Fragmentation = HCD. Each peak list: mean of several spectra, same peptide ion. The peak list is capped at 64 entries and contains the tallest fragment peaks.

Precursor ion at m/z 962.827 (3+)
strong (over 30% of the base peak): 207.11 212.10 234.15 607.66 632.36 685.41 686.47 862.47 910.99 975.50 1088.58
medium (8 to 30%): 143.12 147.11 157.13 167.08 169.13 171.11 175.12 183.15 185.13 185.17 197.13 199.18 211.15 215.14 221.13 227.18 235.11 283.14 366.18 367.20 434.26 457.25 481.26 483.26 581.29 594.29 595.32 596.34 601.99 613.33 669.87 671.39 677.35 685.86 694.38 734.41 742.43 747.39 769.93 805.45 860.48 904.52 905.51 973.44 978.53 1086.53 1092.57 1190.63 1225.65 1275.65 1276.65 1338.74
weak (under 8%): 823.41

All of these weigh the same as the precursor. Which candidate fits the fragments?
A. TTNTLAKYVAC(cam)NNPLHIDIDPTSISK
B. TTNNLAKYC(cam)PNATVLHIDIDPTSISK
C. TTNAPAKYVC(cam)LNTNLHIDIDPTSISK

Choice B, TTNNLAKYC(cam)PNATVLHIDIDPTSISK.

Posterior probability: 0.99
Fragment annotation: y1 147.11; y2 234.15; PNA internal 283.14; HID internal 366.18; y4 434.26; PNATV internal 483.26; PNATVL internal 596.34; y11 2+ 613.33; y6 632.36; y12 2+ 669.87; y7 747.39; y14 2+ 769.93; y15 2+ 805.45; y8 860.48; y16 2+ 862.47; y17 2+ 910.99; y9 975.50; y10 1088.58; y11 1225.65; y23-H2O 2+ 1276.65; y12 1338.74